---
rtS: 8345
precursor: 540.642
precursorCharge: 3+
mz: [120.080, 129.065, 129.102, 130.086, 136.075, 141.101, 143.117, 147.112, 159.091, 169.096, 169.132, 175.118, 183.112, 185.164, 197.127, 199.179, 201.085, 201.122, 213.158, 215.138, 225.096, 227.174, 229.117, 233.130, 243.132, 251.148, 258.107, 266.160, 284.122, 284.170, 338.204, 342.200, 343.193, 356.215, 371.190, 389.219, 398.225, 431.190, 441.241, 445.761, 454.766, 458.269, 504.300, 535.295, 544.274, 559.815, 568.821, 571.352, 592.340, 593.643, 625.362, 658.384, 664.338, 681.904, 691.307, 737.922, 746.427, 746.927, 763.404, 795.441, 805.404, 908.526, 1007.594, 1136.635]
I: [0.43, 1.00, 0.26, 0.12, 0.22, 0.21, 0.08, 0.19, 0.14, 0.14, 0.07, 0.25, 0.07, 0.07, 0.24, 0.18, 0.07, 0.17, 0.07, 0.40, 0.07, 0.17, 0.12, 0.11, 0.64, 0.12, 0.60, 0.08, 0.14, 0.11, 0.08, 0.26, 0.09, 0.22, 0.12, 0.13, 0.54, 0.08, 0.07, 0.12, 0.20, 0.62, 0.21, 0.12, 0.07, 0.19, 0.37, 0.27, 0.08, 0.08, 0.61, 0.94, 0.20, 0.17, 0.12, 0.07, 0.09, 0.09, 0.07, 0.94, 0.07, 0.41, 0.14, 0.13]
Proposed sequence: GAEILEVLHSLPSVR
How sure: near certain
Modifications: none | Calculated mass: 1618.9043 Da | Intensity explained: 76% | Bonds covered: 11 of 14 | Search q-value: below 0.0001 | From protein: 26S proteasome non-ATPase regulatory subunit 6 (PSMD6, A0A671UKP9) | Residues: 264-278 | Order taken from the database: G1-A2, P12-V14
Fragment assignments: 175.12 y1 | 458.27 y4 | 571.35 y5 | 658.38 y6 | 795.44 y7 | 398.23 y7(2+) | 908.53 y8 | 454.77 y8(2+) | 1007.59 y9 | 504.30 y9(2+) | 1136.64 y10 | 568.82 y10(2+) | 625.36 y11(2+) | 681.90 y12(2+) | 746.43 y13(2+) | 129.07 b2 | 258.11 b3 | 371.19 b4 | 441.24 y4-NH3 | 389.22 y7-H2O(2+) | 445.76 y8-H2O(2+) | 559.82 y10-H2O(2+) | 343.19 a4 | 183.11 internal SL-H2O | 185.16 internal VL-CO | 199.18 internal IL-CO | 201.09 internal AE | 201.12 internal SL | 213.16 internal VL | 215.14 internal EI-CO | 225.10 internal HS | 227.17 internal IL | 229.12 internal EV | 243.13 internal EI | 251.15 internal LH | 338.20 internal EIL-H2O | 342.20 internal LEV | 356.22 internal EIL | 746.93 y13(2+)+i

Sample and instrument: Biological source: Sparus aurata. Digest: trypsin. The instrument was Q Exactive.